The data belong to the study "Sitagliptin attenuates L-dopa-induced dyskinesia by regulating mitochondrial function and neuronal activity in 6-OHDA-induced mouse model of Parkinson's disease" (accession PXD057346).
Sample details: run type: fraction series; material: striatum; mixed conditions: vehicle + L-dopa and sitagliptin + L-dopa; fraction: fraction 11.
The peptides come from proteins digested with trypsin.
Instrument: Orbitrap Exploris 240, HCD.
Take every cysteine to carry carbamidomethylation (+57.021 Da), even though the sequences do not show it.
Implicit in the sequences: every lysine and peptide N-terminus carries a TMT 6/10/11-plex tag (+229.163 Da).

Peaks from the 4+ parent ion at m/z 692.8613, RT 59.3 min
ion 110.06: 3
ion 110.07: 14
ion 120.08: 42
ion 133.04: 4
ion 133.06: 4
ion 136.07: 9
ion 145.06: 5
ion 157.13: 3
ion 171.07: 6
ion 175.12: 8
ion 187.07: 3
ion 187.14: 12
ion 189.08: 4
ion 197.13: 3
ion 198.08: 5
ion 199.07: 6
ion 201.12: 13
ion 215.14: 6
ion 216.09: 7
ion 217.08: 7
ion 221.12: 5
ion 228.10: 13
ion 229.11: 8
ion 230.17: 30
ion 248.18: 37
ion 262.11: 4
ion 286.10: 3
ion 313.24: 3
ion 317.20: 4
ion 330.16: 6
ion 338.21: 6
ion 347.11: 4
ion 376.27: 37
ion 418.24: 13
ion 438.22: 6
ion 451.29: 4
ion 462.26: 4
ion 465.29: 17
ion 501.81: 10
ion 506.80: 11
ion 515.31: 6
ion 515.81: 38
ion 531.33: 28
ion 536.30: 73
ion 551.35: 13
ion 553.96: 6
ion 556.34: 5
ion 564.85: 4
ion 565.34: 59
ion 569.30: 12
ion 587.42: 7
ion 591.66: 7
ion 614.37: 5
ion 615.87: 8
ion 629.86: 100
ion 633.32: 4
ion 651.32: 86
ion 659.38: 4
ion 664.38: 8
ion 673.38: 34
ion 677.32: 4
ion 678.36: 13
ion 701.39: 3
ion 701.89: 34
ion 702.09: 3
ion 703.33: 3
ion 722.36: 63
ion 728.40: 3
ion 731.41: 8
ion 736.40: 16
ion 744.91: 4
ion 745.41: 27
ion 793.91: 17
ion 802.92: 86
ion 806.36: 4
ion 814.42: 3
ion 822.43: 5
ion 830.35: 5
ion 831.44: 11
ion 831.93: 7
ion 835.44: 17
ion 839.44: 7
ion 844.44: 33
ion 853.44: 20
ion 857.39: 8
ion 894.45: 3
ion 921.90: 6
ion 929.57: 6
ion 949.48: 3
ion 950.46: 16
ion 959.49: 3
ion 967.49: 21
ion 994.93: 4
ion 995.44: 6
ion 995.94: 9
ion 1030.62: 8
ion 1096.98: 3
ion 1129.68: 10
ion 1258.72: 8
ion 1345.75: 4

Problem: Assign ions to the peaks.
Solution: y1 = 376.27 | y2 = 536.30 | y3 = 651.32 | y4 = 722.36 | y5 = 835.44 | y6 = 950.46 | b1 = 587.42 | b4 = 929.57 | b4 2+ = 465.29 | b5 = 1030.62 | b5 2+ = 515.81 | b6 = 1129.68 | b6 2+ = 565.34 | b7 = 1258.72 | b7 2+ = 629.86 | b8 = 1345.75 | b8 2+ = 673.38 | b9 2+ = 701.89 | b10 2+ = 745.41 | b11 2+ = 802.92 | b12 2+ = 853.44 | b14 2+ = 967.49 | y3-H2O = 633.32 | y11-H2O 2+ = 703.33 | b5-H2O 2+ = 506.80 | b6-H2O 2+ = 556.34 | b8-H2O 2+ = 664.38 | b10-H2O 2+ = 736.40 | b11-H2O 2+ = 793.91 | b12-H2O 2+ = 844.44 | SG internal = 145.06 | AD internal = 187.07 | TL-CO internal = 187.14 | ES-CO internal = 189.08 | TL-H2O internal = 197.13 | ES-H2O internal = 199.07 | TV internal = 201.12 | TL internal = 215.14 | ES internal = 217.08 | VE internal = 229.11 | ETV internal = 330.16 | SGSD internal = 347.11 | Imm-C(cam) = 133.04 | whole tag = 230.17

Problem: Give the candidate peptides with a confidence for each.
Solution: KVNETVESGSDTLDLADCK
Probability correct: 99%
Lower-ranked matches: none in contention

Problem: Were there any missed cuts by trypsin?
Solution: 1: after K1.

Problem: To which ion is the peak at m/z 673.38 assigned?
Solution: The ion b8 2+ accounts for m/z 673.38: the first 8 residues (KVNETVES), charge 2+.

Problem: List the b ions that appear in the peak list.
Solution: b1, b4, b5, b6, b7, b8, b9, b10, b11, b12 and b14.